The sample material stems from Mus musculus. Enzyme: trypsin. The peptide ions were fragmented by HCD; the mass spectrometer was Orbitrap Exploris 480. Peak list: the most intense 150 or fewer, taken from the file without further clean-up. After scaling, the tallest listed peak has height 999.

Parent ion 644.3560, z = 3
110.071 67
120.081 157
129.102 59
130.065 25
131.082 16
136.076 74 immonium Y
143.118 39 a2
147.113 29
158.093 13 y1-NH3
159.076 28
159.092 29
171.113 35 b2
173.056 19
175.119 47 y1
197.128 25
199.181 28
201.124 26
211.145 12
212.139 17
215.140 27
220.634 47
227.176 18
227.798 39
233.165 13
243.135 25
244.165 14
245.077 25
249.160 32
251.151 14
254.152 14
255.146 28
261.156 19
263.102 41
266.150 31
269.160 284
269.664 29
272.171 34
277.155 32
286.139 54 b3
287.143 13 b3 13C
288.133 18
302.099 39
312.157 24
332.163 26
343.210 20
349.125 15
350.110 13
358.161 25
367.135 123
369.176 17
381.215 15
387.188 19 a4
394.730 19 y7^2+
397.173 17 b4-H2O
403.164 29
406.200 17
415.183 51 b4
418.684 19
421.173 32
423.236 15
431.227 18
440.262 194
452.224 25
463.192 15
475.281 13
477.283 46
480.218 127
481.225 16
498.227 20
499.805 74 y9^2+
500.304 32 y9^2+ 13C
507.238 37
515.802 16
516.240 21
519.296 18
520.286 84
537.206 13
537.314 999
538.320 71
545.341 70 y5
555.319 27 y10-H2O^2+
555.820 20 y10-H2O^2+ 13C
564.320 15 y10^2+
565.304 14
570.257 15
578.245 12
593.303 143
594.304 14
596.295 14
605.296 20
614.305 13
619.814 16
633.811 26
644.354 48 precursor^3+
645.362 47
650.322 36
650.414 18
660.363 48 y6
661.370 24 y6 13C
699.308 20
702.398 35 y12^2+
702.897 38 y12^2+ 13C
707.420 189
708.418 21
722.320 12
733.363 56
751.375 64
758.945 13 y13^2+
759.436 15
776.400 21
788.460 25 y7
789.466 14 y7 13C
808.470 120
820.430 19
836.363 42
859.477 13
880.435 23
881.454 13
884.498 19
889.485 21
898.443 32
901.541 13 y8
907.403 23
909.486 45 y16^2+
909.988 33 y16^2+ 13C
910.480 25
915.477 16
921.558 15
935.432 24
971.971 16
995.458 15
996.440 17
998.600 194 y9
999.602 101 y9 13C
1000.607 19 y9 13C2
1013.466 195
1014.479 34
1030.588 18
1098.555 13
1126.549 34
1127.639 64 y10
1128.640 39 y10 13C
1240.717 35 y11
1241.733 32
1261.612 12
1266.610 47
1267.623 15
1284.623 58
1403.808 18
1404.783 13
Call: IGDELYLEPLKDGLSLR - firm, 99%
Chemical formula: C87H143N21O28
Bonds covered: 13 of 16
Organism: Mus musculus
Likely co-fragmented peptide: DNHLLGTFDLTGIPPAPR (3+, m/z 645.34): y2 272.17, y3 343.21, b3 367.14, y4 440.26, b4 480.22, y5 537.31, b5 593.30, b6 650.32, y7 707.42, b7 751.38, y8 808.47, b8 898.44, y9 921.56, b9 1013.47, b10 1126.55, b12 1284.62